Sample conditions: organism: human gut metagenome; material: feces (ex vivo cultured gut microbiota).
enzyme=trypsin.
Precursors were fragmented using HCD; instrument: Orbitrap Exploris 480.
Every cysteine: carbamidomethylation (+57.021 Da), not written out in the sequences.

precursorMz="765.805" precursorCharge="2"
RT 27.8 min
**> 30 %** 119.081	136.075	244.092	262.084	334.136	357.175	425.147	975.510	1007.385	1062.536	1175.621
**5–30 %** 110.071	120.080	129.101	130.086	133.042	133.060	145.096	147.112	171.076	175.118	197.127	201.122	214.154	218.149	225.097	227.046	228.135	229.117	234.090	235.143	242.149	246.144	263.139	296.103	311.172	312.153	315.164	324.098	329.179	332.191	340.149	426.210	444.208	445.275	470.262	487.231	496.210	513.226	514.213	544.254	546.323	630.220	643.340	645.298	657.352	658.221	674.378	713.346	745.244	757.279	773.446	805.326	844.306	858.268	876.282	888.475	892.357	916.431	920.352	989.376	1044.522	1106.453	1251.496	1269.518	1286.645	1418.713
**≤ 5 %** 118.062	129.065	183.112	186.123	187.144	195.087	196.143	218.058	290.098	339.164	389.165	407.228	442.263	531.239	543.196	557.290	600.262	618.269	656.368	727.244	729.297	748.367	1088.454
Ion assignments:
  263.139 y2
  487.231 y4
  544.254 y5
  645.298 y6
  805.326 y7
  920.352 y8
  1007.385 y9
  1106.453 y10
  1269.518 y11
  262.084 b2
  425.147 b3
  989.376 y9-H2O
  1088.454 y10-H2O
  1251.496 y11-H2O
  234.090 a2
  757.279 precursor-NH3++
  110.071 immonium H
  133.042 immonium C(cam)
  136.075 immonium Y
Candidates:
1. TCYVSDCTGHSML, probability 0.99
Calculated monoisotopic mass: 1529.5949 Da; Bonds covered: 9 of 12; Observed mass: 1529.595 Da; Cleavage: one end was not made by the enzyme; Order taken from the database: T1-C2, H10-S11, M12-L13